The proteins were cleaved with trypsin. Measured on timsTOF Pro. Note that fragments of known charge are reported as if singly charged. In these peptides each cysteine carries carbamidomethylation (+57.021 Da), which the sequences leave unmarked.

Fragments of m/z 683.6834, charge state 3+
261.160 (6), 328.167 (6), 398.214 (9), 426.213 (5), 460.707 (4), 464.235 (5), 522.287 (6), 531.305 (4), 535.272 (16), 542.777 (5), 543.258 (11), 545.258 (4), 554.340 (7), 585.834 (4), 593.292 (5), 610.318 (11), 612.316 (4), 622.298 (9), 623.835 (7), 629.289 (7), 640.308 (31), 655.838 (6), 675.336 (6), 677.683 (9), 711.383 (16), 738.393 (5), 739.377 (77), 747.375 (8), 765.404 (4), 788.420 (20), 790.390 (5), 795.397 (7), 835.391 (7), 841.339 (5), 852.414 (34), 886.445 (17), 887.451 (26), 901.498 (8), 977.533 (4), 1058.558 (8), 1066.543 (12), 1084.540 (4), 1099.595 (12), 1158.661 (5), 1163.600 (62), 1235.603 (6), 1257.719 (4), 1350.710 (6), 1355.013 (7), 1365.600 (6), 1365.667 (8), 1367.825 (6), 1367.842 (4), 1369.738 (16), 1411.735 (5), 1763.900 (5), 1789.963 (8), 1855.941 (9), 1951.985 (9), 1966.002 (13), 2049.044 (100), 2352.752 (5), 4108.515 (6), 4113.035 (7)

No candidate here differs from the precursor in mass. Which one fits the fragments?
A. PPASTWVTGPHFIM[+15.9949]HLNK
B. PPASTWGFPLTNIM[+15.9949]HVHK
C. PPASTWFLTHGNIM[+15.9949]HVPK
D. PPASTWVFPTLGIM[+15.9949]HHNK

D, PPASTWVFPTLGIM[+15.9949]HHNK.

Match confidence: very strong, 99%
Peak assignments: y2 261.160, y3 398.214, y4 535.272, internal PASTW 543.258, a6 612.316, b6-18 622.298, y11-64^2 623.835, b6 640.308, y11^2 655.838, prec-18^3 677.683, a7 711.383, b7 739.377, y7-64 788.420, y6 795.397, y7-17 835.391, y7 852.414, b8 886.445, y8-64 901.498, y9 1066.543, b10 1084.540, y10-64 1099.595, y10 1163.600, y17 1951.985, prec 2049.044